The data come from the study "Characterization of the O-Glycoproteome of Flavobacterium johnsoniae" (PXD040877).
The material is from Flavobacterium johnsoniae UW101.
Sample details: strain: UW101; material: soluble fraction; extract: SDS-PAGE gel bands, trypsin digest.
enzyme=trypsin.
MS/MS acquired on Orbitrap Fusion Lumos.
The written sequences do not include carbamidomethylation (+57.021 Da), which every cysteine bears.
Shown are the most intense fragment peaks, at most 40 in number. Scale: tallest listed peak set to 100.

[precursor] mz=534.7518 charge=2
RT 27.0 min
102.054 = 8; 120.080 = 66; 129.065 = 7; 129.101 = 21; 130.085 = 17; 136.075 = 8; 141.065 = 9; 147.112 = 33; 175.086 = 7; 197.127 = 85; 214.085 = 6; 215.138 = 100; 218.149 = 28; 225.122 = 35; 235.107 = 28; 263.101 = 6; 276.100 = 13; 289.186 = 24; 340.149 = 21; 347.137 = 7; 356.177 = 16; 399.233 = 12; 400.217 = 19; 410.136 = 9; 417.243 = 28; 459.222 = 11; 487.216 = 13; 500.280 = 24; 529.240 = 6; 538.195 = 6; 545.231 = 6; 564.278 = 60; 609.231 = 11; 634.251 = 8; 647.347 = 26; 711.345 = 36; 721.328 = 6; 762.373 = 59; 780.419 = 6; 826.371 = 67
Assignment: ELDFM[+15.9949]QAAK
Confidence in the match: near certain, 99%
Other candidates: none
PTMs: oxidation on M5
Precursor mass error: -6.3 ppm
Explained intensity: 82%
Backbone bonds with an ion: 7 of 8
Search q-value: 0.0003
Protein match: UvrABC system protein B (uvrB, A5FHX1)
Observed mass: 1067.489 Da
Annotated peaks:
m/z 147.112: y1
m/z 218.149: y2
m/z 289.186: y3
m/z 417.243: y4
m/z 564.278: y5
m/z 711.345: y6
m/z 356.177: y6²⁺
m/z 826.371: y7
m/z 129.101: y1-H2O
m/z 130.085: y1-NH3
m/z 399.233: y4-H2O
m/z 400.217: y4-NH3
m/z 500.280: y5-CH4SO
m/z 647.347: y6-CH4SO
m/z 762.373: y7-CH4SO
m/z 225.122: b2-H2O
m/z 340.149: b3-H2O
m/z 487.216: b4-H2O
m/z 634.251: b5-H2O
m/z 102.054: a1
m/z 215.138: a2
m/z 235.107: int. DF-CO
m/z 263.101: int. DF
m/z 276.100: int. M[+15.9949]Q
m/z 347.137: int. M[+15.9949]QA
m/z 410.136: int. DFM[+15.9949]
m/z 538.195: int. DFM[+15.9949]Q
m/z 120.080: imm. F